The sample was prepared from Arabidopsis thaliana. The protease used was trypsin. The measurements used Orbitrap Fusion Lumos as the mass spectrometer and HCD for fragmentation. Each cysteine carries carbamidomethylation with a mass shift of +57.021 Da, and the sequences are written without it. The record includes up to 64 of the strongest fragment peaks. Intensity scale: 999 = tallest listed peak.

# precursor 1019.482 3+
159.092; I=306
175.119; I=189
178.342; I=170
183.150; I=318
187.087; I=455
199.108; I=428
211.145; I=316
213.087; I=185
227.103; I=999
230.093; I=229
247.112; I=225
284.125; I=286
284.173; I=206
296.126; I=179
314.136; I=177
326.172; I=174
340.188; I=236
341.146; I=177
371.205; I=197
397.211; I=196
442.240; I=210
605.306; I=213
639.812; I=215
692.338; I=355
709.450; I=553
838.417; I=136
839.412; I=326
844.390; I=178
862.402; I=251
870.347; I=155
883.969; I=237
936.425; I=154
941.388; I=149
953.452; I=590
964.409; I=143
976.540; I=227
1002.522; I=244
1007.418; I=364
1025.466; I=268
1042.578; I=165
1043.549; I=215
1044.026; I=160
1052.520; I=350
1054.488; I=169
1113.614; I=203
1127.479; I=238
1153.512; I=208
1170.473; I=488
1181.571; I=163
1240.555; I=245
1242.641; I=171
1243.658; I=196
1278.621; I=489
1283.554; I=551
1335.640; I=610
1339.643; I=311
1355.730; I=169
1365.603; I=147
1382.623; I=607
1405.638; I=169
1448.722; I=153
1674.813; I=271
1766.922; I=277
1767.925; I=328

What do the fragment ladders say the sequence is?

Neutral mass 3055.424 Da (precursor m/z 1019.482, 3+).

Take water plus a proton (19.018) as the start and read the y series from the C-terminus:
y2 284.173: +265.155 = a gap that fits H + K (order open)
y3 371.205: +87.032 = S
y4 442.240: +71.035 = A
y5 605.306: +163.066 = Y
y6 692.338: +87.032 = S
y7 839.412: +147.074 = F
y8 953.452: +114.040 = N
y9 1052.520: +99.068 = V
y10 1181.571: +129.051 = E
y11 1278.621: +97.050 = P
y12 1335.640: +57.019 = G
y13 1448.722: +113.082 = L/I
y15 1674.813: +226.091 = a gap that fits E + P (order open)
Delta (MH+ - last y): 1381.62 = residues not identified by this step

We read the b series from the N-terminus, starting from a proton (1.007):
b ion 230.093: +229.086 = a gap that fits D + N (order open)
b ion 870.347: +640.254 = residues not identified by this step
b ion 1007.418: +137.071 = H
b ion 1170.473: +163.055 = Y
b ion 1283.554: +113.081 = L/I
b ion 1382.623: +99.069 = V

So far the sequence reads [229.086][640.254]HYLV[226.091]LGPEVNFSYAS[265.155], with masses in place of the unread parts. L stands for leucine or isoleucine, which have the same mass.

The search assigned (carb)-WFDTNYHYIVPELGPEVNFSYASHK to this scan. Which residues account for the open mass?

- (carb)-W: calculated 229.085, observed 229.086
- FDTNY: calculated 640.249, observed 640.254
- PE: calculated 226.095, observed 226.091
- HK: calculated 265.154, observed 265.155
Peptide mass: 3055.414 Da (calculated).

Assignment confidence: 0.85
Fragment annotation: y_2 (284.173) | y_3 (371.205) | y_4 (442.240) | y_5 (605.306) | y_6 (692.338) | y_7 (839.412) | y_8 (953.452) | y_9 (1052.520) | y_10 (1181.571) | y_11 (1278.621) | y_11^2+ (639.812) | y_12 (1335.640) | y_13 (1448.722) | y_15 (1674.813) | b_1 (230.093) | b_6 (870.347) | b_7 (1007.418) | b_8 (1170.473) | b_9 (1283.554) | b_10 (1382.623) | y_8-17 (936.425) | b_10-17 (1365.603) | int. PE-28 (199.108) | int. PE (227.103) | int. GPE (284.125) | int. VPE (326.172) | int. PEL (340.188) | int. PELG (397.211) | imm W (159.092)